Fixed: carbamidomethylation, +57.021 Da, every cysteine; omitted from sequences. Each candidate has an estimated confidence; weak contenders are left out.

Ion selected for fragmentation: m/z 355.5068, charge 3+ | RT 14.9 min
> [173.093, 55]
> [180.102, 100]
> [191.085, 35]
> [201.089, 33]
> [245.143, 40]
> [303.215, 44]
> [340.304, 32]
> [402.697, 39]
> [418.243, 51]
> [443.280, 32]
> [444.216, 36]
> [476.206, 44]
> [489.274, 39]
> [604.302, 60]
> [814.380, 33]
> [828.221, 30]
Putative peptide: LM[Oxidation]AEDADRK - 0.99
Formula: C42H73N13O17S; Mass error: +1.7 ppm; Bond coverage: 6 of 8; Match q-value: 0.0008; Order not shown by the fragments: A3-E4, R8-K9
Fragment ions:
303.215: y2 +RK
418.243: y3 +D
489.274: y4 +A
245.143: y4^2
604.302: y5 +D
402.697: y7^2 +AE
476.206: y8^2 +M[Oxidation]
444.216: y8-64^2

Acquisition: The study's record names Ramazzottius varieornatus and Hypsibius exemplaris. Conditions of this sample: material: storage cells; treatment: starved 48 h. Digest: trypsin. Fragmentation by HCD; spectra measured on Orbitrap Exploris 480.